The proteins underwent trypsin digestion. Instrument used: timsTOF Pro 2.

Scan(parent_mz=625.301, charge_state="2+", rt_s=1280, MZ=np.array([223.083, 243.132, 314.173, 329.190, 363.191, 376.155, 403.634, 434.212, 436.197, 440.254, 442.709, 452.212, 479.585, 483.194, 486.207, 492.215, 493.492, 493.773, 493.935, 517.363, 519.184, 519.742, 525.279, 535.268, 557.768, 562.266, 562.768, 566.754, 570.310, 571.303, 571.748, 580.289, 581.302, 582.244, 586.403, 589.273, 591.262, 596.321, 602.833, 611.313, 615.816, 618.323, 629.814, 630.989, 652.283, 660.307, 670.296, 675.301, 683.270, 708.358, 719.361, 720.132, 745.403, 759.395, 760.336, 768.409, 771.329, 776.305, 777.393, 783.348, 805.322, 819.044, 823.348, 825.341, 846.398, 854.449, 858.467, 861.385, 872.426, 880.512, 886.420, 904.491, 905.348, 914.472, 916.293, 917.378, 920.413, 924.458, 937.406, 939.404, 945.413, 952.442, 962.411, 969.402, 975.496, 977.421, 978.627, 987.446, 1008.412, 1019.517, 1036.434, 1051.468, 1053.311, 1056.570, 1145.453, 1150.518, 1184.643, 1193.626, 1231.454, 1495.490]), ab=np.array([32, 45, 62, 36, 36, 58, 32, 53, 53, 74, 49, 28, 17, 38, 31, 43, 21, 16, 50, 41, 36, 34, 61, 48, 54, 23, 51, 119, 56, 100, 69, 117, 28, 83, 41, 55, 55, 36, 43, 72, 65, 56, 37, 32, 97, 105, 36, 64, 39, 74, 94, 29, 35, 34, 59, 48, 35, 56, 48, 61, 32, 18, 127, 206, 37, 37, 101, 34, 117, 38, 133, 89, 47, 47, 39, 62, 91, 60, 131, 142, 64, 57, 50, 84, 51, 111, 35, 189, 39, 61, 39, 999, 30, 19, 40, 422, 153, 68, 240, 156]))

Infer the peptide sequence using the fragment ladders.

Since the precursor at m/z 625.301 has charge 2+, its neutral mass is 1248.587 Da.

y ladder from the C-terminus, baseline water + proton = 19.018:
y 452.212: +433.194 = residues not identified by this step
y 589.273: +137.061 = H
y 660.307: +71.034 = A
y 823.348: +163.041 = M(+31.99)
y 1051.468: +228.120 = possibly D + L/I, or E + V (order not shown)
y 1150.518: +99.050 = V
MH+ exceeds the last y ion by 99.08, corresponding to V

b ladder as read from the N-terminus, with a proton (1.007) as the base:
b 314.173: +313.166 = residues not identified by this step
b 945.413: +631.240 = residues not identified by this step
Gap between the last b ion and the whole peptide (MH+, less water): 286.17 = residues not identified by this step

The complement of y 1051.468 lies 115.04 from b 314.173: D
The complement of y 823.348 lies 113.08 from b 314.173: L/I
The complement of y 452.212 lies 147.02 from b 945.413: M(+15.99)

These singly charged ions give only part of the sequence: VVDLM(diox)AHM(ox)[286.17]. L stands for leucine or isoleucine, which have the same mass.

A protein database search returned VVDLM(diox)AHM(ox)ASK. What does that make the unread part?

286.17: ASK, 286.164 by calculation
Its calculated mass is 1248.584 Da, and the precursor gives 1248.587.

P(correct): 0.90
Matched peaks:
314.173  b3
434.212  y4-H2O
452.212  y4
525.279  y5-CH4SO
566.754  y10-H2O++
589.273  y5
660.307  y6
805.322  y7-H2O
823.348  y7
872.426  y8-CH4SO
945.413  b8
987.446  y9-CH4SO
1051.468  y9
1150.518  y10